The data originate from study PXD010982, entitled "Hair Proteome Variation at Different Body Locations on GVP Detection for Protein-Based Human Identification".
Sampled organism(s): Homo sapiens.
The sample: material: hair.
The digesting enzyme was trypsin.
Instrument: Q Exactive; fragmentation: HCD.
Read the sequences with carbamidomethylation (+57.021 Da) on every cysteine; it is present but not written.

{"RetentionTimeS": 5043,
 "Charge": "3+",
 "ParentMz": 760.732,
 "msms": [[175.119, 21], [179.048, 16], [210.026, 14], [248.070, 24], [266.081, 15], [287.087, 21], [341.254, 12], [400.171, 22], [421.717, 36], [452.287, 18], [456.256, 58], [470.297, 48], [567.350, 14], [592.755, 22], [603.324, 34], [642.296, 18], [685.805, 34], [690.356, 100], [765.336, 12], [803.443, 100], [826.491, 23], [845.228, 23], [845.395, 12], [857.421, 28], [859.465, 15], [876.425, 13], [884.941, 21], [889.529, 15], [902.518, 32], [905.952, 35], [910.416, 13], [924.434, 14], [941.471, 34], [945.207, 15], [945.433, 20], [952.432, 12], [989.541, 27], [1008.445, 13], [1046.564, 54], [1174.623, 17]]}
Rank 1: KLVEPPPQGCQGSVISFPSPR
Certainty: 0.99
Modified residues: only the fixed ones
Explained intensity: 56%
Backbone bonds with an ion: 12 of 20
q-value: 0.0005
Taxon: Homo sapiens
Order not shown by the fragments: K1-V3, P6-C10, P18-P20
Labelled peaks: y1+ (175.119), b3+ (341.254), b4-H2O+ (452.287), y4+ (456.256), b4+ (470.297), b5+ (567.350), y5+ (603.324), y6+ (690.356), y7+ (803.443), y16++ (857.421), y8+ (902.518), y17++ (905.952), y9+ (989.541), y10+ (1046.564), y11+ (1174.623)